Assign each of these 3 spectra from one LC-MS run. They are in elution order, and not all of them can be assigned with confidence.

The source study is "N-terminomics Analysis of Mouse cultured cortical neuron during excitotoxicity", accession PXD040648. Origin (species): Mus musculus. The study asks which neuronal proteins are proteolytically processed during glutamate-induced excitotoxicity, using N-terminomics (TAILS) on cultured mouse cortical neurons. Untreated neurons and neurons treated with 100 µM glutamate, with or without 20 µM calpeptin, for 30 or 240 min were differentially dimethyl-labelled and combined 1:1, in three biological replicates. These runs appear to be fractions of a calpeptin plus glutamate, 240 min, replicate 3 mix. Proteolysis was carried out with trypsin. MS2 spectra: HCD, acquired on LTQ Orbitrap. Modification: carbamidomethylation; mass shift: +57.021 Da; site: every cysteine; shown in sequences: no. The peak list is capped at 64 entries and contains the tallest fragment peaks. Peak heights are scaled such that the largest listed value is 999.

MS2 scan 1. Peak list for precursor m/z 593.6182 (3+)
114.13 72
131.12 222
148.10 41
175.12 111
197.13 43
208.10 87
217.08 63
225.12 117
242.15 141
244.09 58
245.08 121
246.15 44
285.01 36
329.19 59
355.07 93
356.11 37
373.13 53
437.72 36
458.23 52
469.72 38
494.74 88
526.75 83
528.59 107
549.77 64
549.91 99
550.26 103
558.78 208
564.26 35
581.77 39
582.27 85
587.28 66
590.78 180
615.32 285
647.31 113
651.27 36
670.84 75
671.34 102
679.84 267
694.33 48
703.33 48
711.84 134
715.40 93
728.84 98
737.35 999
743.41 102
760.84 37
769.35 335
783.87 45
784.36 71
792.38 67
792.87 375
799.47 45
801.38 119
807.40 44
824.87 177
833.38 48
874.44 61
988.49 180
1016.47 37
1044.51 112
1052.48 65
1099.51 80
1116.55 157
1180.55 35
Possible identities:
1. LQDEIQNMK[+14.0157]E[+14.0157]EM[+15.9949]AR [less likely, 35%]
2. LQDEIQNMK[+14.0157]EE[+14.0157]M[+15.9949]AR [less likely, 35%]
3. LQDEIQNMKE[+14.0157]E[+14.0157]M[+15.9949]AR [less likely, 15%]
Explained peaks, taking the likeliest candidate:
- y1, 175.12
- y2, 246.15
- y6, 807.40
- y7(2+), 469.72
- y8, 1052.48
- y8(2+), 526.75
- y9, 1180.55
- y9(2+), 590.78
- y10(2+), 647.31
- y11(2+), 711.84
- y12(2+), 769.35
- y13(2+), 833.38
- b2, 242.15
- y3-CH4SO, 329.19
- y4-CH4SO, 458.23
- y6-CH4SO, 743.41
- y7-CH4SO, 874.44
- y8-CH4SO, 988.49
- y9-CH4SO, 1116.55
- y9-CH4SO(2+), 558.78
- y9-H2O(2+), 581.77
- y10-CH4SO(2+), 615.32
- y11-CH4SO(2+), 679.84
- y11-NH3(2+), 703.33
- y12-CH4SO(2+), 737.35
- y12-NH3(2+), 760.84
- y13-CH4SO(2+), 801.38
- y13-NH3(2+), 824.87
- b2-NH3, 225.12
- internal-QDE, 373.13

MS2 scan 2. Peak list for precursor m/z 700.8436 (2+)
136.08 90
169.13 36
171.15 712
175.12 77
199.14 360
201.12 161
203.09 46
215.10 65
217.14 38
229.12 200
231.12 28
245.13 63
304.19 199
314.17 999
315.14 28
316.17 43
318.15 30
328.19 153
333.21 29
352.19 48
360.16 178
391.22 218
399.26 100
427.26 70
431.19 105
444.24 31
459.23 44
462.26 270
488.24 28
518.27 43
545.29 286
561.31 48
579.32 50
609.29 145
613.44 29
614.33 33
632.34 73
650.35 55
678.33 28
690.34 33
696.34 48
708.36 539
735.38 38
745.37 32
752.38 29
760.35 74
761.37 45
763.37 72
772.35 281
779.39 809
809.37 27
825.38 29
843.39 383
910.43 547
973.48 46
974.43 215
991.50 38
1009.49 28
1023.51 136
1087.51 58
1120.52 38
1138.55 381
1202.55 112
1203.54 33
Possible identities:
1. VVDLMAYM[+15.9949]ASK[+28.0313]E [highly likely, 90%]
Formula: C61H101N13O20S2 | Calculated mass: 1399.6727 Da | Matched intensity: 87% | Backbone bonds with an ion: 9 of 11
Explained peaks:
- y2, 304.19
- y3, 391.22
- y4, 462.26
- y5, 609.29
- y6, 772.35
- y7, 843.39
- y8, 974.43
- y9, 1087.51
- y10, 1202.55
- b2, 199.14
- b3, 314.17
- b4, 427.26
- y4-H2O, 444.24
- y5-CH4SO, 545.29
- y6-CH4SO, 708.36
- y7-CH4SO, 779.39
- y7-H2O, 825.38
- y8-CH4SO, 910.43
- y9-CH4SO, 1023.51
- y10-CH4SO, 1138.55
- a2, 171.15
- a4, 399.26
- internal-DL-CO, 201.12
- internal-MA, 203.09
- internal-VD, 215.10
- internal-LM-CO, 217.14
- internal-DL, 229.12
- internal-LM, 245.13
- internal-LMA, 316.17
- internal-VDL, 328.19
- internal-DLM, 360.16
- internal-DLMA, 431.19
- internal-VDLM, 459.23
- imm(Y), 136.08

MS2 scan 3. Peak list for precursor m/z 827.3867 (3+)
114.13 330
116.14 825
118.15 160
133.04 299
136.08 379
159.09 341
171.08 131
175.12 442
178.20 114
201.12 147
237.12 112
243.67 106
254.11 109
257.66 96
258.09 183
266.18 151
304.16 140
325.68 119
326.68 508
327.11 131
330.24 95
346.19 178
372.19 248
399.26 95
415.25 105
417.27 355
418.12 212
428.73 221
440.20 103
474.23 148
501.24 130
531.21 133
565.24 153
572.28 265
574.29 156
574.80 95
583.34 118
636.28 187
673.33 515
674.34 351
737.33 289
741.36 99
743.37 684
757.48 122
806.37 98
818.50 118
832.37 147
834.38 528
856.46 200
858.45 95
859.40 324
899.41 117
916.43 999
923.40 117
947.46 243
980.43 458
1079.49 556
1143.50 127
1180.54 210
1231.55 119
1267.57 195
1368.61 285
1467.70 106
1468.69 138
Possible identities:
1. [+32.0564]-LVSSPCCIVTSTYGWTANM[+15.9949]ER [about even, 40%]
Explained peaks:
- y1, 175.12
- y2, 304.16
- y4, 565.24
- y5, 636.28
- y6, 737.33
- y7, 923.40
- y8, 980.43
- y9, 1143.50
- y4-CH4SO, 501.24
- y5-CH4SO, 572.28
- y6-CH4SO, 673.33
- y7-CH4SO, 859.40
- y8-CH4SO, 916.43
- y9-CH4SO, 1079.49
- y10-CH4SO, 1180.54
- y11-CH4SO, 1267.57
- a1, 118.15
- imm(C(cam)), 133.04
- imm(Y), 136.08
- imm(W), 159.09